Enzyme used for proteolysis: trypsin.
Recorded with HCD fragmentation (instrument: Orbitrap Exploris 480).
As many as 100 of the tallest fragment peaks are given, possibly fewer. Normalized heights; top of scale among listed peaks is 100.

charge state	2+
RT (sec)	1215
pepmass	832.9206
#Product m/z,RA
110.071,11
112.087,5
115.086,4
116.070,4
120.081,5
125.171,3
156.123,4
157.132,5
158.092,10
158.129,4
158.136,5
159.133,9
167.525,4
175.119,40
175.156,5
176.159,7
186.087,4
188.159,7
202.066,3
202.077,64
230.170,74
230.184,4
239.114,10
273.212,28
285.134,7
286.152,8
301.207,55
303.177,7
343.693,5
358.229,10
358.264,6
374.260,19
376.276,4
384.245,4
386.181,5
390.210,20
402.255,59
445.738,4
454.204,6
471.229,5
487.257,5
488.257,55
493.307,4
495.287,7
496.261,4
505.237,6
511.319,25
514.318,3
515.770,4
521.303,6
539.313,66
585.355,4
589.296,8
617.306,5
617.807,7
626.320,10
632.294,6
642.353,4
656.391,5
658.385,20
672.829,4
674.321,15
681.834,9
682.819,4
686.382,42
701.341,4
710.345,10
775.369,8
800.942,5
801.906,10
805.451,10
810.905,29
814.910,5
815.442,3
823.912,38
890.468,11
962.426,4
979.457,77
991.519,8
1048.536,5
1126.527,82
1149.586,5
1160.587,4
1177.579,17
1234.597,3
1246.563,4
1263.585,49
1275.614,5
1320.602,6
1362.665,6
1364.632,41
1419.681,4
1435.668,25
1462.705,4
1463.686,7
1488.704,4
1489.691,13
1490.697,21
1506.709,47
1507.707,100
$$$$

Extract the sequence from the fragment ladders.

Given a precursor m/z of 832.9206 and a charge of 2+, the neutral mass equals 1663.827 Da.

y ions: C-terminus first, starting mass water plus a proton (19.018):
y1 175.119: +156.101 = R
y? 303.177: +128.058 = a mass that would fit Q, or A + G
y? 488.257: +185.080 = a mass that would fit A + N, or G + Q
y? 674.321: +186.064 = a mass that would fit W, or A + D, or E + G
y? 775.369: +101.048 = T
y? 979.457: +204.088 = a mass that would fit F + G
y? 1126.527: +147.070 = F
y? 1263.585: +137.058 = H
y? 1364.632: +101.047 = T
The gap from the last y ion to the whole peptide (MH+) is 300.20, which corresponds to A with the terminal +229.16

Take a proton (1.007) as the start and read the b series from the N-terminus:
b1 301.207: +300.200 = A with the terminal +229.16
b2 402.255: +101.048 = T
b3 539.313: +137.058 = H
b4 686.382: +147.069 = F
b6 890.468: +204.086 = a mass that would fit F + G
b7 991.519: +101.051 = T
b8 1048.536: +57.017 = G
b9 1177.579: +129.043 = E
b10 1234.597: +57.018 = G
b11 1362.665: +128.068 = Q
b12 1419.681: +57.016 = G
Delta (MH+ - H2O - last b): 227.14 = a mass that would fit A + R, or L/I + N, or Q + V

From b 1419.681, y 175.119 and the neutral mass: 71.04 = A

Partial sequence: (+229.16)-ATHF(204.086 Da)TGEGQGAR.

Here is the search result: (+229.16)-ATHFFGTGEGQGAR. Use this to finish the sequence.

204.086: FG, 204.090 by calculation
The whole peptide comes to 1663.827 Da, against 1663.827 measured.

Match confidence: very high
Matched peaks: 175.119 y(1), 303.177 y(3), 488.257 y(5), 674.321 y(7), 775.369 y(8), 979.457 y(10), 1126.527 y(11), 1263.585 y(12), 632.294 y(12) 2+, 1364.632 y(13), 682.819 y(13) 2+, 301.207 b(1), 402.255 b(2), 539.313 b(3), 686.382 b(4), 890.468 b(6), 991.519 b(7), 496.261 b(7) 2+, 1048.536 b(8), 1177.579 b(9), 589.296 b(9) 2+, 1234.597 b(10), 617.807 b(10) 2+, 1362.665 b(11), 681.834 b(11) 2+, 1419.681 b(12), 710.345 b(12) 2+, 158.092 y(1)-NH3, 286.152 y(3)-NH3, 471.229 y(5)-NH3, 962.426 y(10)-NH3, 1246.563 y(12)-NH3, 384.245 b(2)-H2O, 521.303 b(3)-H2O, 815.442 b(5)-H2O, 487.257 b(7)-H2O 2+, 515.770 b(8)-H2O 2+, 672.829 b(11)-H2O 2+, 701.341 b(12)-H2O 2+, 273.212 a(1), 374.260 a(2), 511.319 a(3), 658.385 a(4), 1149.586 a(9), 823.912 precursor-H2O 2+, 186.087 int GQ, 239.114 int TH, 285.134 int HF, 386.181 int THF, 110.071 imm H, 112.087 imm R-NH3, 120.081 imm F, 230.170 intact tag